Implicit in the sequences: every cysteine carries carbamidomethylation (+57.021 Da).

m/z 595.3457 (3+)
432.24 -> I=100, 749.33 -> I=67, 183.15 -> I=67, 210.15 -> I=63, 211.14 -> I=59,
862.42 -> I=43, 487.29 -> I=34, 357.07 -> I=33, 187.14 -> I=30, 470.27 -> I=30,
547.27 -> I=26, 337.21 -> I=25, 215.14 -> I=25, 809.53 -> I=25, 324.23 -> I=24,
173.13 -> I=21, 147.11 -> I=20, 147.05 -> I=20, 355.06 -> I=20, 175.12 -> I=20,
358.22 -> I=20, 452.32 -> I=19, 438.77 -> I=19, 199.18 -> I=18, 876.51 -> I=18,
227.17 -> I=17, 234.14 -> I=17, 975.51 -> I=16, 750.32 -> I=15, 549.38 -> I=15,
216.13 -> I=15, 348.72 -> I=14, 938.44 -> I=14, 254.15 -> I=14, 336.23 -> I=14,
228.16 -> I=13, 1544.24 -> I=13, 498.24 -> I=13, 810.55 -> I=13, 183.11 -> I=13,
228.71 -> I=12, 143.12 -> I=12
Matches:
1. LKPIFPLILSDDPTSK 99%
PTMs: none
Molecular formula: C84H138N18O24
Intensity explained: 34%
Bonds covered: 9 of 15
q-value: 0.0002
Organism: Homo sapiens
Order not shown by the fragments: L1-I4, F5-P6, S10-D11, P13-T14
Fragment ions: y1+ (147.11) | y2-H2O+ (216.13) | y2+ (234.14) | PLI internal (324.23) | b6++ (348.72) | y4+ (432.24) | b4+ (452.32) | y5+ (547.27) | y7+ (749.33) | b7+ (809.53) | y8+ (862.42)

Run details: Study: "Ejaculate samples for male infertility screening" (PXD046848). The analysed material came from Homo sapiens. The peptides come from proteins digested with trypsin. Recorded on Q Exactive HF.